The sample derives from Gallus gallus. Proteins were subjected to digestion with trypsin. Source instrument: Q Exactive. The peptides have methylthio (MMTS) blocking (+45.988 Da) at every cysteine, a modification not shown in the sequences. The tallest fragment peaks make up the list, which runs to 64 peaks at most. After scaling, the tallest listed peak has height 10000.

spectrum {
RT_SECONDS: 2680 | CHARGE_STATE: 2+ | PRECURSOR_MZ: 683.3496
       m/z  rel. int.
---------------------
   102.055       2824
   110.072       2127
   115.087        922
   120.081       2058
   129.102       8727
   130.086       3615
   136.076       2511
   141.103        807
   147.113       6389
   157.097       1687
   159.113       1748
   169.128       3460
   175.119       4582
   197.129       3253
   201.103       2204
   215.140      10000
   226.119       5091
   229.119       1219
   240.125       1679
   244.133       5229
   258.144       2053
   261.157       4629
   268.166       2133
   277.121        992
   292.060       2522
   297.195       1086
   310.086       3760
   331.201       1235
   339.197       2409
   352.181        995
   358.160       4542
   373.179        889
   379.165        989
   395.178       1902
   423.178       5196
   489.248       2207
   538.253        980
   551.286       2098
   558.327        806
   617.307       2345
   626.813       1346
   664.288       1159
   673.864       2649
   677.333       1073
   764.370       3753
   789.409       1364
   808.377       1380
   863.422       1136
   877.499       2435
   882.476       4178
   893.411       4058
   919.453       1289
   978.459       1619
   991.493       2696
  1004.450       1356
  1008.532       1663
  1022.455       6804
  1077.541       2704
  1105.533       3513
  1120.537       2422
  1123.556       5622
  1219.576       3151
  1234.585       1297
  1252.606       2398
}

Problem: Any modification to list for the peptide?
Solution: The answer is no.

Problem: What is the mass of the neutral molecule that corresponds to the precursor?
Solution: With 1.00728 as the proton mass, (m/z − 1.00728) × 2 = 1364.685 Da.

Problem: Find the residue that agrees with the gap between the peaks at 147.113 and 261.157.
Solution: The distance between the peaks is 114.044, which fits the residue mass of asparagine (N), 114.043.

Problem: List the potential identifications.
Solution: LEDMYRPTVNK
ID confidence: 90%

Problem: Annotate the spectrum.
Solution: Imm-E (102.06) | y1-H2O (129.10) | y1-NH3 (130.09) | Imm-Y (136.08) | y1 (147.11) | a2 (215.14) | y2-NH3 (244.13) | y2 (261.16) | b3 (358.16) | y5 (558.33) | y10(2+) (626.81) | b6 (808.38) | y7 (877.50) | y8-NH3 (991.49) | y8 (1008.53) | a9 (1077.54) | b9 (1105.53) | y9 (1123.56) | b10 (1219.58) | y10-H2O (1234.59) | y10 (1252.61)

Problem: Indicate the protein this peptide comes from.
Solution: WD repeat-containing protein 91 (WDR91, Q5ZLL7), residues 76 to 86.